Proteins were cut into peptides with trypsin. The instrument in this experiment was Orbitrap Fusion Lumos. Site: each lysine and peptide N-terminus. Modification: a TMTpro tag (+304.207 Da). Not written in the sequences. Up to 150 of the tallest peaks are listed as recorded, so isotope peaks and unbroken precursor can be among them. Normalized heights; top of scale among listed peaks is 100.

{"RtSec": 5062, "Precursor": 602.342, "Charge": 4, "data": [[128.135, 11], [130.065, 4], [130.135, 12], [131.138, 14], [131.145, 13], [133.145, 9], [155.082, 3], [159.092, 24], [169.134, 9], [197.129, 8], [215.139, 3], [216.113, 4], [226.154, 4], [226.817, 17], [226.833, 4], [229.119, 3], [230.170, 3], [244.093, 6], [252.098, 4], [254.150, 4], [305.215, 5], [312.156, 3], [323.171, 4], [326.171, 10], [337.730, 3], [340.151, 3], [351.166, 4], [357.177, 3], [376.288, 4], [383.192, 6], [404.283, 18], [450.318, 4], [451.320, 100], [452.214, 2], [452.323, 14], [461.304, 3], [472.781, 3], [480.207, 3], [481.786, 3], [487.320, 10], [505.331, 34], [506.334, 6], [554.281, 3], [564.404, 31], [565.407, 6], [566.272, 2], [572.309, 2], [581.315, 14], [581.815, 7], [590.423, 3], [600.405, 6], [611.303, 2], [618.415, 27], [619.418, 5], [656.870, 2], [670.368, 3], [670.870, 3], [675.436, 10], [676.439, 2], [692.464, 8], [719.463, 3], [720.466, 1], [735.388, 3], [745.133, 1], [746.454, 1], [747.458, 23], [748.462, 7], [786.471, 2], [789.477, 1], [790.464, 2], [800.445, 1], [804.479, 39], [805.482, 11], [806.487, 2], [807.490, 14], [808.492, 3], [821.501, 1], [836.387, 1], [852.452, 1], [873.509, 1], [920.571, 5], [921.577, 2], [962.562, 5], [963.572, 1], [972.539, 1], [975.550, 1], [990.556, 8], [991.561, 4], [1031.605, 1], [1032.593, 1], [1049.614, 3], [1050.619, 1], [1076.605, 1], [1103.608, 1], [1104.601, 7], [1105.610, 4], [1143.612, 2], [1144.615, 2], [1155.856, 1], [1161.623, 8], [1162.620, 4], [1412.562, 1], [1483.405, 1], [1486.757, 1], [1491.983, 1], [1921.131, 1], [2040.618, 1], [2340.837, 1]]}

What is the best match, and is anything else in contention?
VTIEGWNGPVEIDQIK
How sure: confident

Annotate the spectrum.
128.135 reporter ion, 130.135 reporter ion, 131.138 reporter ion, 131.145 reporter ion, 133.145 reporter ion, 155.082 int. GP, 159.092 imm(W), 169.134 int. PV-CO, 197.129 int. PV, 215.139 int. TI, 229.119 int. VE, 244.093 int. DQ, 254.150 int. GPV, 305.215 intact tag, 326.171 int. PVE, 357.177 int. IDQ, 376.288 a1, 383.192 int. GPVE, 404.283 b1, 451.320 y1, 452.323 y1+i, 487.320 b2-H2O, 505.331 b2, 506.334 b2+i, 554.281 int. PVEID, 564.404 y2, 565.407 y2+i, 590.423 a3, 600.405 b3-H2O, 618.415 b3, 619.418 b3+i, 675.436 y3-NH3, 676.439 y3-NH3+i, 692.464 y3, 719.463 a4, 720.466 a4+i, 747.458 b4, 748.462 b4+i, 786.471 b5-H2O, 789.477 y4-H2O, 790.464 y4-NH3, 804.479 b5, 805.482 b5+i, 806.487 b5+2i, 807.490 y4, 808.492 y4+i, 920.571 y5, 921.577 y5+i, 962.562 a6, 963.572 a6+i, 972.539 b6-H2O, 990.556 b6, 991.561 b6+i, 1031.605 y6-H2O, 1032.593 y6-NH3, 1049.614 y6, 1050.619 y6+i, 1076.605 a7, 1104.601 b7, 1105.610 b7+i, 1143.612 b8-H2O, 1144.615 b8-H2O+i, 1161.623 b8, 1162.620 b8+i

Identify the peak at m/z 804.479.
The signal at m/z 804.479 corresponds to b5, namely the first 5 residues (VTIEG), charge 1+.

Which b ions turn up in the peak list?
b1, b2, b3, b4, b5, b6, b7 and b8.

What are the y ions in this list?
y1, y2, y3, y4, y5 and y6.

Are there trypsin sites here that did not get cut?
No missed cleavages.